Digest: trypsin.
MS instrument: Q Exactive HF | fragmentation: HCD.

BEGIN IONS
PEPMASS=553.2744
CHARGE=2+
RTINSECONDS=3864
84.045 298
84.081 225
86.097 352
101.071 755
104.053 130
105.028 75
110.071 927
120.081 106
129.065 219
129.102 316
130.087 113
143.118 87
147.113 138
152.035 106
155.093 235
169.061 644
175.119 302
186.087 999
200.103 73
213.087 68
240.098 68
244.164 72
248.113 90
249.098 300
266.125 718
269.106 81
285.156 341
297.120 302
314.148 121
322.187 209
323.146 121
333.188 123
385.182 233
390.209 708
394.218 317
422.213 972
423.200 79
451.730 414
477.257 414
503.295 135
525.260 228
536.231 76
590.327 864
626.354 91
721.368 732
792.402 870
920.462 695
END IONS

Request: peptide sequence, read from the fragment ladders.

Precursor record: m/z 553.2744 | charge 2+ | neutral mass 1104.534 Da.

The y series goes from the C-terminus, and its starting value is water plus a proton (19.018):
y1 175.119: +156.101 = R
y3 333.188: +158.069 = maybe A + S, or G + T; order not shown
y4 390.209: +57.021 = G
y5 503.295: +113.086 = L/I
y6 590.327: +87.032 = S
y7 721.368: +131.041 = M
y8 792.402: +71.034 = A
y9 920.462: +128.060 = Q
The whole peptide (MH+) lies 185.08 above the last y ion, matching maybe A + N, or G + Q; order not shown

For the b series, read from the N-terminus and start from a proton (1.007):
b2 186.087: +185.080 = maybe A + N, or G + Q; order not shown
b3 314.148: +128.061 = Q
b4 385.182: +71.034 = A

Sequence with mass gaps: [gap 185.080]QAMSLG[gap 158.069]R. L is written for L/I.

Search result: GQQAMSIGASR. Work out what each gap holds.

185.080: GQ, 185.080 by calculation
158.069: AS, 158.069 by calculation
Peptide mass: 1104.535 Da (calculated).

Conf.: 99%
Annotated peaks:
m/z 84.045: Q-NH3 immonium
m/z 86.097: L/I immonium
m/z 101.071: Q immonium
m/z 104.053: M immonium
m/z 129.065: internal GA
m/z 169.061: b2-NH3
m/z 175.119: y1
m/z 186.087: b2
m/z 200.103: internal QA
m/z 297.120: b3-NH3
m/z 314.148: b3
m/z 333.188: y3
m/z 385.182: b4
m/z 390.209: y4
m/z 451.730: y9-H2O²⁺
m/z 503.295: y5
m/z 590.327: y6
m/z 721.368: y7
m/z 792.402: y8
m/z 920.462: y9